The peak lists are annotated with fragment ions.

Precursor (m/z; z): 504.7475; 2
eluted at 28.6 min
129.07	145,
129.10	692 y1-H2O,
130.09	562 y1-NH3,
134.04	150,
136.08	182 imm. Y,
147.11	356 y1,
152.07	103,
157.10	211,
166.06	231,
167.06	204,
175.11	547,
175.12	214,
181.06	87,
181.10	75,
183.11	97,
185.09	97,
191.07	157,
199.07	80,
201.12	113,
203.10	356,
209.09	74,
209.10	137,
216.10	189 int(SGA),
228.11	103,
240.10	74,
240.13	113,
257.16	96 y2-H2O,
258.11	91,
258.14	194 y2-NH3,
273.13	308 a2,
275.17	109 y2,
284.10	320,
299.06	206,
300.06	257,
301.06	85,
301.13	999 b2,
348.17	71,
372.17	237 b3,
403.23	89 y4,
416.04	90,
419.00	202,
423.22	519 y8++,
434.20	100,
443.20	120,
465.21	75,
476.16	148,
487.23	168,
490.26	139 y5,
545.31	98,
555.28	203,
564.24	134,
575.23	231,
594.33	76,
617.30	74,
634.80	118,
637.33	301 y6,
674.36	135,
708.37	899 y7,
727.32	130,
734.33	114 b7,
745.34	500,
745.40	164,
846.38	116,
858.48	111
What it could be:
1. YHAFSGAQK: very high, 99%
Modified residues: none
Formula: C46H65N13O13
Calculated monoisotopic mass: 1007.4825 Da
Intensity explained: 45%
Observed mass: 1007.480 Da
Cleavage: one end was not made by the enzyme
Stretches of unproven order: G6-A7

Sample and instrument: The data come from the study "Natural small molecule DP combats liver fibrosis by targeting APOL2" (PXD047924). Sampled organism(s): Homo sapiens. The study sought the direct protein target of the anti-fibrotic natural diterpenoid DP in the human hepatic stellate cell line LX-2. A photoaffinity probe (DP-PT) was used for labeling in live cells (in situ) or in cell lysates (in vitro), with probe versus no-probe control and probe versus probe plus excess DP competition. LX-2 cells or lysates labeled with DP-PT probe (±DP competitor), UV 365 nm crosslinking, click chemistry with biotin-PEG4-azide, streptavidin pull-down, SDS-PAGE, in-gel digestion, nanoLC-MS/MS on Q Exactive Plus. Sample conditions: strain: LX-2; material: hepatic stellate cell lysate (in vitro labeling); comparison: 10 µM DP-PT probe versus 10 µM DP-PT probe plus 50 µM DP. The protease used was trypsin. Ions fragmented via HCD.